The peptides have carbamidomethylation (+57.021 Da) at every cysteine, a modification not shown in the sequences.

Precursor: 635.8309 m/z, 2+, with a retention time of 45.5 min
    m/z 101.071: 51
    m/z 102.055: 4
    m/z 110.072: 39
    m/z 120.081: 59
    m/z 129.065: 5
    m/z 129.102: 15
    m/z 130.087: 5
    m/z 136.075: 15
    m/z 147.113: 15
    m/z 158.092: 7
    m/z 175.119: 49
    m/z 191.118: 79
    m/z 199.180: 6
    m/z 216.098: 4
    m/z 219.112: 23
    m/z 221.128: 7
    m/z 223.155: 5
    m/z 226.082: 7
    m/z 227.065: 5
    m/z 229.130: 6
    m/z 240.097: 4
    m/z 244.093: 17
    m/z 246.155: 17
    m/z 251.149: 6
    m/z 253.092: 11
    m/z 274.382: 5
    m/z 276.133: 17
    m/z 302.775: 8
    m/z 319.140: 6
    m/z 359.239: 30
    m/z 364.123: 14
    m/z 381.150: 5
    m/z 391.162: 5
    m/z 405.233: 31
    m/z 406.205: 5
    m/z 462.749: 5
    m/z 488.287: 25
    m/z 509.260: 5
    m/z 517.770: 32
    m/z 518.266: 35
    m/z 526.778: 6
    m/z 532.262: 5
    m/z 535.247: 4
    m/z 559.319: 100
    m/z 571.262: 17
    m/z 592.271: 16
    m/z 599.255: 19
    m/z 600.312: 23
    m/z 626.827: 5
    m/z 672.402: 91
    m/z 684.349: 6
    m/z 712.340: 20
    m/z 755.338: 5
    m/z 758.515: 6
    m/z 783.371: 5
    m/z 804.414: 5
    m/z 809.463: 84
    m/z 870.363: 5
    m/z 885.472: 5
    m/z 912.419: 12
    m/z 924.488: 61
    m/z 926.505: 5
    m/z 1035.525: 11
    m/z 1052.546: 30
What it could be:
- AFQDHLAEIAR	99%
PTMs: none | Chemical formula: C56H87N17O17 | Mass error: +0.5 ppm | Bond coverage: 10 of 10 | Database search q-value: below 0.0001 | Order not fixed by the main ion series: none
Fragment ions: imm Q at 101.07 | imm E at 102.06 | imm H at 110.07 | imm F at 120.08 | y1-NH3 at 158.09 | y1 at 175.12 | a2 at 191.12 | int QD-CO at 216.10 | b2 at 219.11 | int HL-CO at 223.16 | y2-NH3 at 229.13 | int QD at 244.09 | y2 at 246.16 | int HL at 251.15 | int DH at 253.09 | int FQ at 276.13 | y3 at 359.24 | int QDH at 381.15 | int FQD at 391.16 | y7++ at 405.23 | y8++ at 462.75 | y4 at 488.29 | y9-H2O++ at 517.77 | y9-NH3++ at 518.27 | y9++ at 526.78 | y5 at 559.32 | a5 at 571.26 | b5 at 599.26 | y10++ at 600.31 | prec-H2O++ at 626.83 | y6 at 672.40 | a6 at 684.35 | b6 at 712.34 | b7 at 783.37 | y7 at 809.46 | b8 at 912.42 | y8 at 924.49 | y9-NH3 at 1035.53 | y9 at 1052.55

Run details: Sampled organism(s): Drosophila melanogaster. Recorded for this sample: material: flight muscle. For digestion, trypsin was used. MS/MS on Q Exactive HF, fragmentation by HCD.